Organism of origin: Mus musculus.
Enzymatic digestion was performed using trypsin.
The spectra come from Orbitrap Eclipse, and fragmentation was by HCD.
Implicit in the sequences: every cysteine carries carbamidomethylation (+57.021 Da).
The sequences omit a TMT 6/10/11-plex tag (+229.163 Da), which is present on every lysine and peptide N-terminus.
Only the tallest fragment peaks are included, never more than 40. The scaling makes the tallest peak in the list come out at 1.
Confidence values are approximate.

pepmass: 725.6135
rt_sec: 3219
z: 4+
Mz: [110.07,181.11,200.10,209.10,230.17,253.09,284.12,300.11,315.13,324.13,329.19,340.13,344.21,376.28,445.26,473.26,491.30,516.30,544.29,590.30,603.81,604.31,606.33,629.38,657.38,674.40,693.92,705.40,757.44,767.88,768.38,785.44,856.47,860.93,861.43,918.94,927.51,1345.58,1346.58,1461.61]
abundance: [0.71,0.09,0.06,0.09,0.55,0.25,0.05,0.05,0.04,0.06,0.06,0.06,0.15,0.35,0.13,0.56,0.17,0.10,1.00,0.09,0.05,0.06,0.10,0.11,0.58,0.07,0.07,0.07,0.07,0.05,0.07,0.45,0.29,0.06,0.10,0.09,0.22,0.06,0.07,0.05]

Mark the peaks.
{"y1": 376.28, "y2": 491.30, "y3": 606.33, "y4": 705.40, "y8++": 603.81, "y11++": 767.88, "y13++": 860.93, "b1": 344.21, "b2": 473.26, "b3": 544.29, "b4": 657.38, "b5": 785.44, "b6": 856.47, "b7": 927.51, "b9++": 590.30, "a2": 445.26, "a3": 516.30, "a4": 629.38, "a5": 757.44, "internal AH-CO": 181.11, "internal QA": 200.10, "internal AH": 209.10, "internal HD": 253.09, "internal QEG": 315.13, "internal AHD": 324.13, "internal HDS": 340.13, "immonium H": 110.07, "tag ion": 230.17, "y8++ isotope": 604.31, "y11++ isotope": 768.38, "y13++ isotope": 861.43}

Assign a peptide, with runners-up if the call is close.
NEAIQAAHDSVAQEGQCRVDDK (confidence 0.99)